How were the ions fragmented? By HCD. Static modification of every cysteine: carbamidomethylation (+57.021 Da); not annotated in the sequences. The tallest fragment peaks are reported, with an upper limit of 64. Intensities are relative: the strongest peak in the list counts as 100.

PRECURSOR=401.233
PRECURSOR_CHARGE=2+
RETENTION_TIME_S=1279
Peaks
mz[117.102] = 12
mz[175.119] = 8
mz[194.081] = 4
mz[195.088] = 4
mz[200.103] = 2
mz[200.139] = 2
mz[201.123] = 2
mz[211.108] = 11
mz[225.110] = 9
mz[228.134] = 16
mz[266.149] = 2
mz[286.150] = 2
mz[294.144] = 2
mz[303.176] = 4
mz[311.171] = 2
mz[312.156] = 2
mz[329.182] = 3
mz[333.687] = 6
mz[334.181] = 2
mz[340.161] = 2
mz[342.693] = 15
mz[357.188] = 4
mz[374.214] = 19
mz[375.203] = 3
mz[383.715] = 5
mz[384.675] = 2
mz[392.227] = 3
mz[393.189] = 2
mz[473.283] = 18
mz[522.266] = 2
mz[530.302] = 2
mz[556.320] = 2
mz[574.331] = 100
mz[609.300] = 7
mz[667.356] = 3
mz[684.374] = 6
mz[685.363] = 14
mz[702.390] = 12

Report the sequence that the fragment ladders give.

The precursor's neutral mass is 800.451 Da, given m/z 401.233 and charge 2+.

The y series goes from the C-terminus, and its starting value is water plus a proton (19.018):
y1 175.119: +156.101 = R
y2 303.176: +128.057 = Q
y3 374.214: +71.038 = A
y4 473.283: +99.069 = V
y5 574.331: +101.048 = T
y6 702.390: +128.059 = Q
MH+ minus the last y ion: 99.07 = V

Here is the b series, read from the N-terminus and starting from a proton (1.007):
b2 228.134: +227.127 = possibly A + R, or L/I + N, or Q + V
b3 329.182: +101.048 = T

Peptide: VQTVAQR | calculated mass: 800.450 Da.

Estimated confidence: very high
Peak identities:
y1: 175.119
internal AQ: 200.103
a2: 200.139
internal TV: 201.123
b2-NH3: 211.108
b2: 228.134
y2-NH3: 286.150
y2: 303.176
b3-H2O: 311.171
b3-NH3: 312.156
b3: 329.182
y6-H2O^2+: 342.693
y3-NH3: 357.188
y3: 374.214
precursor-H2O^2+: 392.227
y4: 473.283
y5-H2O: 556.320
y5: 574.331
y6-H2O: 684.374
y6-NH3: 685.363
y6: 702.390